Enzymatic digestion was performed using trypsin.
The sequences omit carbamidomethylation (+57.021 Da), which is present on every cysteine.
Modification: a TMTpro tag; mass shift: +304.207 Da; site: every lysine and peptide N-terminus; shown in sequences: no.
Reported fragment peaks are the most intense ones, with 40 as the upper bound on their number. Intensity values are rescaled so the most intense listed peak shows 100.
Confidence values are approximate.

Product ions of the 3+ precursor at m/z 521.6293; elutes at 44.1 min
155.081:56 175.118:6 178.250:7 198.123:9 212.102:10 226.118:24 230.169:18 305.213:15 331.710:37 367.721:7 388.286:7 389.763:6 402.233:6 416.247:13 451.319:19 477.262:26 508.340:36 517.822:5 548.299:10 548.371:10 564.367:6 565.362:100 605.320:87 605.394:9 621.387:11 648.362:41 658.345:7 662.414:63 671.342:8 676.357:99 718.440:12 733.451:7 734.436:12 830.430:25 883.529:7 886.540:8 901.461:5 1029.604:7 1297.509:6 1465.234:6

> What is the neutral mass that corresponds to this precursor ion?
Mass (neutral) 1561.866 Da, computed as (m/z − 1.00728) × 3.

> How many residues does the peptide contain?
The peptide has 12 residues.

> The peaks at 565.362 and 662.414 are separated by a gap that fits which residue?
gap=97.052; residue=proline (P); residue mass=97.053

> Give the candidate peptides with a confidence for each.
GDAGAPGAPGGK (confidence 99%)

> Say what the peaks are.
155.081 -> internal-PG, 212.102 -> internal-PGG, 226.118 -> internal-GAP, 305.213 -> whole tag, 331.710 -> y4++, 451.319 -> y1, 477.262 -> b2, 508.340 -> y2, 548.299 -> b3, 565.362 -> y3, 605.320 -> b4, 648.362 -> a5, 658.345 -> b5-H2O, 662.414 -> y4, 676.357 -> b5, 733.451 -> y5, 830.430 -> b7, 901.461 -> b8

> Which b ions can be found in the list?
b2, b3, b4, b5, b7 and b8.

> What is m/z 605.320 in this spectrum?
m/z 605.320 corresponds to b4, i.e. the first 4 residues (GDAG), charge 1+.

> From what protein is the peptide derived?
Collagen alpha-1(III) chain (COL3A1, P02461), residues 663 to 674.

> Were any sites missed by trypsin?
There are none.